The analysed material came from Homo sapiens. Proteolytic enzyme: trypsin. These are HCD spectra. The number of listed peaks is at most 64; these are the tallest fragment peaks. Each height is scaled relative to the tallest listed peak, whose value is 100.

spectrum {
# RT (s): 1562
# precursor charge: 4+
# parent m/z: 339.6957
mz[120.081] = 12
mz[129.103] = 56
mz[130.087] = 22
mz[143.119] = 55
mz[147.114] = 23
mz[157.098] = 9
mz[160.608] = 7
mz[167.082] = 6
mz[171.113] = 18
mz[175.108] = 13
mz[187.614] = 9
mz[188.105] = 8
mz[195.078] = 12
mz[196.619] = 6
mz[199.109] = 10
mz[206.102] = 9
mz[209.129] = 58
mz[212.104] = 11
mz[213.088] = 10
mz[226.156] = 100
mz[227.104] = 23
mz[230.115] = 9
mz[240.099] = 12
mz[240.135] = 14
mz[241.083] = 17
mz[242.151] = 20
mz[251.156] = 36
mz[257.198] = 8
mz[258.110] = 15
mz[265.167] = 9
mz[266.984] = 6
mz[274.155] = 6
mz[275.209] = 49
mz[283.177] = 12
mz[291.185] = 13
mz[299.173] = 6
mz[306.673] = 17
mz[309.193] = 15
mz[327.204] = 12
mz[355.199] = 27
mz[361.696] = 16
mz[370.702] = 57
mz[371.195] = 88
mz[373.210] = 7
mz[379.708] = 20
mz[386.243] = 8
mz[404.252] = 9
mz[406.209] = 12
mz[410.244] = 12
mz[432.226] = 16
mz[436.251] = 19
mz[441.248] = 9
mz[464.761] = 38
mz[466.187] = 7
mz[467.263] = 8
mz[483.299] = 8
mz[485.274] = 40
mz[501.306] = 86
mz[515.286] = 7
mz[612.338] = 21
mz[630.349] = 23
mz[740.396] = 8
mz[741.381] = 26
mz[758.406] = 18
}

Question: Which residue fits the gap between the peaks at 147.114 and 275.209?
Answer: Between the peaks lies a gap of 128.095, matching lysine (K), for which the residue mass is 128.095.

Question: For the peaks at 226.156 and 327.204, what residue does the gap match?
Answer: The distance between the peaks is 101.048, which fits the residue mass of threonine (T), 101.048.

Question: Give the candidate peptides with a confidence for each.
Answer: KPTTGLQEPEKK
Certainty: 0.99
Alternatives: nothing close

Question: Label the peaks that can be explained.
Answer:
y1-H2O	129.103
y1-NH3	130.087
internal GL-CO	143.119
y1	147.114
internal GL	171.113
internal PT	199.109
b2-NH3	209.129
b2	226.156
internal EP	227.104
internal QE-CO	230.115
internal QE-H2O	240.099
y4-H2O(2+)	242.151
y4(2+)	251.156
y2-H2O	257.198
internal QE	258.110
y2	275.209
internal GLQ	299.173
y5-H2O(2+)	306.673
b3-H2O	309.193
b3	327.204
b7-NH3(2+)	355.199
y6-H2O(2+)	370.702
y6-NH3(2+)	371.195
internal TTGL	373.210
y6(2+)	379.708
y3-H2O	386.243
y3	404.252
b4-H2O	410.244
y7(2+)	436.251
y8(2+)	464.761
b5-H2O	467.263
y4-H2O	483.299
b5	485.274
y4	501.306
y9(2+)	515.286
y5-H2O	612.338
y5	630.349
y6-H2O	740.396
y6-NH3	741.381
y6	758.406